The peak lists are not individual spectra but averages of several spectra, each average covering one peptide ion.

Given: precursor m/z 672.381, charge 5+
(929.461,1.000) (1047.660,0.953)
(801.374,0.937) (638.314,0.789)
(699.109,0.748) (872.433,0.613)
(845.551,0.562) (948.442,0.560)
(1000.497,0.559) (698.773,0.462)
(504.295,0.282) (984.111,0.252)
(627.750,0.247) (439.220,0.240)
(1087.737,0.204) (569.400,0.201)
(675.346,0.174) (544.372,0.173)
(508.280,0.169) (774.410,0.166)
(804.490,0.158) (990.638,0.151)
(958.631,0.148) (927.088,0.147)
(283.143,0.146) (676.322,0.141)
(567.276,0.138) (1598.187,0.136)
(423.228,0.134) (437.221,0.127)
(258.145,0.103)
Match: KIVIRPLPGLPVIRDLVVDMGQFYAQYEK, 90%
Calculated mass: 3356.8683 Da; From protein: Succinate dehydrogenase iron-sulfur subunit (sdhB, P07014); Position in protein: 88-116; Species: Escherichia coli; Order not shown by the fragments: K1-L10, P11-D19, M20-Q22, Y27-K29
Peak annotations:
258.15	y2-H2O
439.22	y3
544.37	b10^2
567.28	y4
638.31	y5
698.77	b19^3
699.11	b19^3+i
801.37	y6
948.44	y7
1047.66	b19^2
1087.74	b10

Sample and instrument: The origin of the sample is Escherichia coli. The peptide ions were fragmented by HCD.